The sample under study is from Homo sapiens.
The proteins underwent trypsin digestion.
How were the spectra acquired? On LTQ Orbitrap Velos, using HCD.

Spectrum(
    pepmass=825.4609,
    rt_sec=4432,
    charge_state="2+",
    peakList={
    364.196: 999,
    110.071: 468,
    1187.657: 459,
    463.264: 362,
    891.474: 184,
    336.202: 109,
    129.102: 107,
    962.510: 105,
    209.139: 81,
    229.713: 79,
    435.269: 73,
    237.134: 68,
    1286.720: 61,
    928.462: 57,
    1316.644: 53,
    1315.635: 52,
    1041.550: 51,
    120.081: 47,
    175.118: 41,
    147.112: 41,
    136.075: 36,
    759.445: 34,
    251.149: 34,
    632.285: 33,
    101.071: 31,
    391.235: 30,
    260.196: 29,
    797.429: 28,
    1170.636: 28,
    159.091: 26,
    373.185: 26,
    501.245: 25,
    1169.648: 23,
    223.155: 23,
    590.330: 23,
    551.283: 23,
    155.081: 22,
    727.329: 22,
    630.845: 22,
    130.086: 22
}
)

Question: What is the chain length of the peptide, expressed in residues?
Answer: The peptide is 15 residues long.

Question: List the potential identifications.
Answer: [Acetyl]-ALHVPKAPGFAQMLK
P(correct): 99%

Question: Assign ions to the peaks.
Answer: Imm-Q at 101.071, Imm-H at 110.071, Imm-F at 120.081, y1-H2O at 129.102, y1-NH3 at 130.086, y1 at 147.112, PG internal at 155.081, HV-CO internal at 209.139, LH-CO internal at 223.155, HV internal at 237.134, LH internal at 251.149, y2 at 260.196, a3 at 336.202, b3 at 364.196, APGF internal at 373.185, y3 at 391.235, a4 at 435.269, b4 at 463.264, PGFAQ internal at 501.245, y5 at 590.330, PGFAQM internal at 632.285, b7 at 759.445, y8 at 891.474, y9 at 962.510, y11-NH3 at 1170.636, y11 at 1187.657, y12 at 1286.720